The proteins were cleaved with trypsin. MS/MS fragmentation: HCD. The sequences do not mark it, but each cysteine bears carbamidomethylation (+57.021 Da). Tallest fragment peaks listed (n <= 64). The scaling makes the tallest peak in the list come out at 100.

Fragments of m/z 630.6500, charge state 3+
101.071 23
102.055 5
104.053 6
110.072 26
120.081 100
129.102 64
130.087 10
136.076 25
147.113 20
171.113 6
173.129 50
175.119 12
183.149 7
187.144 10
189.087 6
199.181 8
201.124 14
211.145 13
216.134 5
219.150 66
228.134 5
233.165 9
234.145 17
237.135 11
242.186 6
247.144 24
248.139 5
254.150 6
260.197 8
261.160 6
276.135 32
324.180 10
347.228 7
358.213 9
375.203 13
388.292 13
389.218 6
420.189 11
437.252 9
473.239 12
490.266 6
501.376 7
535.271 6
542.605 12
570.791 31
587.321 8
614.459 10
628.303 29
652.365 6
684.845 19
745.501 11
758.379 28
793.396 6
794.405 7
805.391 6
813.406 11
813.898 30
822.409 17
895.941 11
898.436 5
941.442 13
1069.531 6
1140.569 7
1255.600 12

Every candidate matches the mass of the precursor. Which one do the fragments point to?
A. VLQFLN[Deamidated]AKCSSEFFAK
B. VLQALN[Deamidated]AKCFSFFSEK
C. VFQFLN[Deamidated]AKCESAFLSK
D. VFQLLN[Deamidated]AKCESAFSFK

C, i.e. VFQFLN[Deamidated]AKCESAFLSK. b and y ions with a match: 2 for A, 2 for B, 17 for C and 6 for D.

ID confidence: probable
Assigned peaks:
- Imm-F, 120.081
- a2+, 219.150
- y1-H2O+, 129.102
- internal LS-CO, 173.129
- internal FQ, 276.135
- y10++, 570.791
- y14-NH3++, 813.898
- y11++, 628.303
- y13++, 758.379
- b2+, 247.144
- Imm-Q, 101.071
- y1+, 147.113
- y12++, 684.845
- y14++, 822.409
- y2+, 234.145
- internal LS, 201.124
- b3+, 375.203
- y8+, 941.442
- y11+, 1255.600
- y14-H2O++, 813.406
- y15++, 895.941
- y1-NH3+, 130.087
- internal FL-CO, 233.165
- y10+, 1140.569
- y3+, 347.228
- y9++, 535.271
- y6+, 652.365
- internal FL, 261.160
- y9+, 1069.531
- internal QFL, 389.218
- y2-H2O+, 216.134
- Imm-E, 102.055
- internal FQ-CO, 248.139